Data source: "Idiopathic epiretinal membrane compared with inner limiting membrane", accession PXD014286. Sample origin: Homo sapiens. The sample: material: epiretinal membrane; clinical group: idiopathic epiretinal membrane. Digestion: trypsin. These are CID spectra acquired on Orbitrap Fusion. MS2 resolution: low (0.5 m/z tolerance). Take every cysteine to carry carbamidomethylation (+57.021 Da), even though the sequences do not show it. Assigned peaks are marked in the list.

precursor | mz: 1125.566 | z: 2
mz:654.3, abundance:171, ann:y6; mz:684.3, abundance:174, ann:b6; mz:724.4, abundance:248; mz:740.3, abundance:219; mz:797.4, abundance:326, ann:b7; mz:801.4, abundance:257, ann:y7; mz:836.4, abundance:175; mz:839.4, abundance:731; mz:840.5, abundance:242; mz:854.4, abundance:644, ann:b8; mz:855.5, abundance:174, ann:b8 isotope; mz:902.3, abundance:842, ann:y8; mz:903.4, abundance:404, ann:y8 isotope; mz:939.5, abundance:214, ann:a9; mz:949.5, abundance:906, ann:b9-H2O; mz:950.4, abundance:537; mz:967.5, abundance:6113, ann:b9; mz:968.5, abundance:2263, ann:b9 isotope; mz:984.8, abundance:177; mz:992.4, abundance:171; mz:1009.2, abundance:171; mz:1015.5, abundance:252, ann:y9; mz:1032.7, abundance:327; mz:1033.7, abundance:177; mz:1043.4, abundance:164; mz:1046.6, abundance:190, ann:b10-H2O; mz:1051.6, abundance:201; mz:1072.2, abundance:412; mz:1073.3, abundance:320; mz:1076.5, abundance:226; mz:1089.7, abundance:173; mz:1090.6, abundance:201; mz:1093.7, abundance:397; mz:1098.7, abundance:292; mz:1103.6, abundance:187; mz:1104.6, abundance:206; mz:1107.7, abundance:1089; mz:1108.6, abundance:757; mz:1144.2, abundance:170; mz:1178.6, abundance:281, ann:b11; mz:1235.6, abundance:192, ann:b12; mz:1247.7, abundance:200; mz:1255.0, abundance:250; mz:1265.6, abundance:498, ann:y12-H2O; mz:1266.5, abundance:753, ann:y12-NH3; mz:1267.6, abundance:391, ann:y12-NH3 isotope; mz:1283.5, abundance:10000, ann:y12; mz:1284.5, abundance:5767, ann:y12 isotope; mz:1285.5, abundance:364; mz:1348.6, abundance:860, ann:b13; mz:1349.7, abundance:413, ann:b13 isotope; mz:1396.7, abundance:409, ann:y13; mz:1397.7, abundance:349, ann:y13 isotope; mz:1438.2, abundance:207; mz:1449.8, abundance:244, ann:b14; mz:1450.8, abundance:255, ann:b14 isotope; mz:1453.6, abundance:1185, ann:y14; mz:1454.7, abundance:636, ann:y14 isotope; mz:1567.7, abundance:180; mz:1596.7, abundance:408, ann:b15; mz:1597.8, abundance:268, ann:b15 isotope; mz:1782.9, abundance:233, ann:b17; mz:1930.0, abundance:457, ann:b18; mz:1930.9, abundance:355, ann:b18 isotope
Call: ILVQDDLGLPNGLTFDAFSSQ (0.99)
Molecular formula: C101H156N24O34
Share of listed intensity explained: 80%
Bonds covered: 11 of 20
Protein: Nidogen-1 (NID1, P14543)
Protein positions: 1102-1122
Taxon: Homo sapiens
Order not shown by the fragments: I1-D6, P10-N11, D16-A17, S19-Q21